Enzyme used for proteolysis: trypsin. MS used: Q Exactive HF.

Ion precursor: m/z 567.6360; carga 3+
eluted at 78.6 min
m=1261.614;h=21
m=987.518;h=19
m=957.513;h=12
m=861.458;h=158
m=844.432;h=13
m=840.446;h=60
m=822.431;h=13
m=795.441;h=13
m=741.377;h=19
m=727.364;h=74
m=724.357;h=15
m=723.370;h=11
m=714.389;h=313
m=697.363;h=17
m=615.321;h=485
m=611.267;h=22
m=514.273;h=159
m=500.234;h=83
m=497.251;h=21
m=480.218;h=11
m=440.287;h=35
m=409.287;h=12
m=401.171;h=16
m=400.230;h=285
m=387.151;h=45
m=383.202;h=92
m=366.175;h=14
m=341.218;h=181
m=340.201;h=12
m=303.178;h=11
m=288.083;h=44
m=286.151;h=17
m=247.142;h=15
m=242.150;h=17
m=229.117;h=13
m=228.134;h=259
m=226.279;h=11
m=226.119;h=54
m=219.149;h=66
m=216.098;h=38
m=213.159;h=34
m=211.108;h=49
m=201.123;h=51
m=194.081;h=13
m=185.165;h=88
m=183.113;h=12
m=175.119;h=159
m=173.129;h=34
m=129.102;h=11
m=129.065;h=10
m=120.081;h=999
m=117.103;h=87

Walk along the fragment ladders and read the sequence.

Precursor record: m/z 567.6360 | charge 3+ | neutral mass 1699.886 Da.

y series, reading in from the C-terminus, initial value water plus a proton (19.018):
y1 175.119: +156.101 = R
y2 303.178: +128.059 = Q
y3 400.230: +97.052 = P
y4 514.273: +114.043 = N
y5 615.321: +101.048 = T
y6 714.389: +99.068 = V
y7 861.458: +147.069 = F
y(n) 1261.614: +400.156 = an unassigned stretch
Delta mass, final y ion to intact peptide (MH+): 439.28 = an unassigned stretch

b ions: N-terminus first, starting mass one proton (1.007):
b2 228.134: +227.127 = a gap that could be A + R, or L/I + N, or Q + V
b3 341.218: +113.084 = L/I
b4 440.287: +99.069 = V
b(n) 727.364: +287.077 = an unassigned stretch
b(n) 840.446: +113.082 = L/I
b(n) 987.518: +147.072 = F

The steps fix {227.127}LV{287.077}LFVTNPQR, where a mass stands for residues that they leave open. L stands for leucine or isoleucine, which have the same mass.

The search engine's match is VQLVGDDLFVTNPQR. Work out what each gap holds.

The gap of 227.127 is VQ, calculated 227.127.
The gap of 287.077 is GDD, calculated 287.075.
Its calculated mass is 1699.889 Da, and the precursor gives 1699.886.

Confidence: high
Matched peaks:
- F immonium, 120.081
- VT-CO internal, 173.129
- y1, 175.119
- VT-H2O internal, 183.113
- LV-CO internal, 185.165
- VT internal, 201.123
- b2-NH3, 211.108
- LV internal, 213.159
- TN internal, 216.098
- FV-CO internal, 219.149
- PQ internal, 226.119
- b2, 228.134
- DL internal, 229.117
- QL internal, 242.150
- FV internal, 247.142
- y2-NH3, 286.151
- GDD internal, 288.083
- y2, 303.178
- b3, 341.218
- y3-NH3, 383.202
- VGDD internal, 387.151
- y3, 400.230
- b4, 440.287
- y4-NH3, 497.251
- y4, 514.273
- y5, 615.321
- y6-NH3, 697.363
- y6, 714.389
- b7, 727.364
- b8-H2O, 822.431
- b8, 840.446
- y7-NH3, 844.432
- y7, 861.458
- y8-NH3, 957.513
- b9, 987.518
- y11, 1261.614